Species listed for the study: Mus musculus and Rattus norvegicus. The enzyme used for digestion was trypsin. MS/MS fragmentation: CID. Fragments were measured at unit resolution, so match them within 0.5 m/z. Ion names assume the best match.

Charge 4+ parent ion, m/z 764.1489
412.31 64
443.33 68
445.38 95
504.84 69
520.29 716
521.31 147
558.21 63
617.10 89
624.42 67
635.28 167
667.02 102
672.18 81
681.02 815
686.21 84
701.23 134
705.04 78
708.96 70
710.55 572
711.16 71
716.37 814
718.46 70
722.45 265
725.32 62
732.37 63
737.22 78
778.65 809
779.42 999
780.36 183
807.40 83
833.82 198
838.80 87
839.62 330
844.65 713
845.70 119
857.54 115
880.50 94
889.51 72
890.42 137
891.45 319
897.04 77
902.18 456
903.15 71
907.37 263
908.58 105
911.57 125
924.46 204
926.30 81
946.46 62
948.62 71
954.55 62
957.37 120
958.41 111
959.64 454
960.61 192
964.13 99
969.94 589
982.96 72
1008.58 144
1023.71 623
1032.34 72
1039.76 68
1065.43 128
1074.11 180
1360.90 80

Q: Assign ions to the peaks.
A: 520.29 is y4+, 635.28 is y5+, 722.45 is y6+, 779.42 is y7+, 907.37 is y8+, 1008.58 is y9+, 504.84 is y9++, 412.31 is b4+, 725.32 is b7+, 624.42 is b12++, 1360.90 is b13+, 681.02 is b13++, 844.65 is b16++, 902.18 is b17++, 959.64 is b18++, 1023.71 is b19++, 1074.11 is b20++, 716.37 is b20+++, 807.40 is b23+++, 969.94 is b27+++, 889.51 is y8-H2O+, 890.42 is y8-NH3+, 954.55 is a9+, 521.31 is y4+ isotope, 780.36 is y7+ isotope

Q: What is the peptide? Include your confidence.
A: {"KALVVTIQEAHGLPVMDDQTQGSDPYIK": "99%"}

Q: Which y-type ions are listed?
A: y4, y5, y6, y7, y8 and y9.